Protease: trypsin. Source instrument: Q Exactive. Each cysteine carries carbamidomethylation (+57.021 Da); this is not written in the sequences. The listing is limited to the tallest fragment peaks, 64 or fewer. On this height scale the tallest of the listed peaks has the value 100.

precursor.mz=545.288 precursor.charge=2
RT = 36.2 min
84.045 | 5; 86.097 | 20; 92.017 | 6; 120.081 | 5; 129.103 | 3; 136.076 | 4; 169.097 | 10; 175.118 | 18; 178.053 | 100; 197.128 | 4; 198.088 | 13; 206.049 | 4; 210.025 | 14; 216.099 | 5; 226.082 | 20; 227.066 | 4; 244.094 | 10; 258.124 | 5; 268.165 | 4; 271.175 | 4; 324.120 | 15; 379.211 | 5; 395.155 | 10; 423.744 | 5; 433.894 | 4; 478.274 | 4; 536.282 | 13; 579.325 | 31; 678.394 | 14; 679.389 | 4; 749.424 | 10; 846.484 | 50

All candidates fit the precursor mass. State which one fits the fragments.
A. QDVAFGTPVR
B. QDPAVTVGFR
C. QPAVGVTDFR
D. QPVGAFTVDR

It's B: QDPAVTVGFR.

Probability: 0.99
Identified fragments: 84.045 Q-NH3 immonium, 120.081 F immonium, 169.097 PA internal, 175.118 y1, 216.099 a2, 226.082 b2-H2O, 227.066 b2-NH3, 244.094 b2, 268.165 PAV internal, 324.120 b3-NH3, 379.211 y3, 395.155 b4-NH3, 423.744 y8++, 478.274 y4, 536.282 parent-H2O++, 579.325 y5, 678.394 y6, 749.424 y7, 846.484 y8